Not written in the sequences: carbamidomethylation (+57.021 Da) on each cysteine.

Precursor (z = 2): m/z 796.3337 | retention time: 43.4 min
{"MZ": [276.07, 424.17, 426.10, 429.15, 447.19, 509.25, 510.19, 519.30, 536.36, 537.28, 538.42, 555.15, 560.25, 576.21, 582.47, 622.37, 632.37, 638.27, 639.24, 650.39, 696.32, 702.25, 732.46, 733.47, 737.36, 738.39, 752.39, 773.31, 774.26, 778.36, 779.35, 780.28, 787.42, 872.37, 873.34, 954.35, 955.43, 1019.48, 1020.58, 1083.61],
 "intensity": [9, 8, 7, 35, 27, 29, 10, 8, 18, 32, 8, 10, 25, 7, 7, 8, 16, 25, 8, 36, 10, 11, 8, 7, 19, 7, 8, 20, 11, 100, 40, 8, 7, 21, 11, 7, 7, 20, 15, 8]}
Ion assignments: 276.07 [y2-18]; 426.10 [b4-18]; 509.25 [y4]; 510.19 [y4 M+1]; 555.15 [b5-18]; 632.37 [y10^2+]; 638.27 [y5]; 639.24 [y5 M+1]; 696.32 [y11^2+]; 702.25 [b6-18]; 773.31 [b7-18]; 787.42 [prec-18^2+]; 872.37 [y7]; 873.34 [y7 M+1]; 954.35 [b8]; 1019.48 [y8]; 1020.58 [y8 M+1]
Suggested sequence: EAQDEFAYESQM(+15.99)K (confident)
Mods: oxidation on M12
Chemical formula: C67H98N16O27S
Calculated mass: 1590.6508 Da
Matched intensity: 35%
Source protein: acetyl-CoA C-acyltransferase (HNR31_001949, A0A7V9Z701)
Taxon: Thermaerobacillus caldiproteolyticus
Observed mass: 1590.653 Da

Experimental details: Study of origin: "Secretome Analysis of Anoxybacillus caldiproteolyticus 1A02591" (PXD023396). The origin of the sample is Thermaerobacillus caldiproteolyticus. The sample: strain: 1A02591; material: culture supernatant (secretome); medium: casein medium (0.3% casein, 0.2% yeast extract, artificial seawater, pH 7.5); time: 12 h growth at 55°C; extract: TCA/acetone precipitated proteins, trypsin digest; genome: JAEILW000000000. The digesting enzyme was trypsin. Fragment spectra were generated by CID and measured on LTQ Orbitrap Elite. Low-resolution MS/MS; allow 0.5 m/z on fragment masses.